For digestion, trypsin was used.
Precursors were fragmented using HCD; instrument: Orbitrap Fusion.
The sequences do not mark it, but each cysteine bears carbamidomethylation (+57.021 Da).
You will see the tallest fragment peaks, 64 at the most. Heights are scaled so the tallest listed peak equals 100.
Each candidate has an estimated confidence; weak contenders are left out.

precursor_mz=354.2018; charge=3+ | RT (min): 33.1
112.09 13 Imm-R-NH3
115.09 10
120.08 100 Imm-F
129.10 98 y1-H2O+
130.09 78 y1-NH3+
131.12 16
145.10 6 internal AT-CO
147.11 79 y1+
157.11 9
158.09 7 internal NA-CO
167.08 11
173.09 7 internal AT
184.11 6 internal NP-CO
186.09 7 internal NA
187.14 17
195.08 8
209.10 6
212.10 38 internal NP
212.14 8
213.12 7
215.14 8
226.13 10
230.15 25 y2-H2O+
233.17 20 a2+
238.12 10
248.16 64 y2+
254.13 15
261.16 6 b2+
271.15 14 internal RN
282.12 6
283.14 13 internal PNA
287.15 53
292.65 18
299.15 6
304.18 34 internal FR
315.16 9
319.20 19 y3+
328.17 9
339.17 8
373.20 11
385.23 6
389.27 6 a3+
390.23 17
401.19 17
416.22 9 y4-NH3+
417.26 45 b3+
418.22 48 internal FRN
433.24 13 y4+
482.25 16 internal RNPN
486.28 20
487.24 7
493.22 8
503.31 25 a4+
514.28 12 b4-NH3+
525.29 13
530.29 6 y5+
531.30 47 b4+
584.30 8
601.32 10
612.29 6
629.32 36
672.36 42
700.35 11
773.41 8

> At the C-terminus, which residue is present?
Lysine, symbol K.

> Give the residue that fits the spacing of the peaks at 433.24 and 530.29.
Difference 97.05, in line with proline (P) (residue mass 97.05).

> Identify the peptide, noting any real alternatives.
LFRNPNATK (very high)

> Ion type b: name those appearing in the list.
b2, b3 and b4.

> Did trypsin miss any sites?
n = 1; after R3.

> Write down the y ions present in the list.
y1, y2, y3, y4 and y5.

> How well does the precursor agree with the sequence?
The error is +1.0 ppm relative to the theoretical m/z of 354.2015.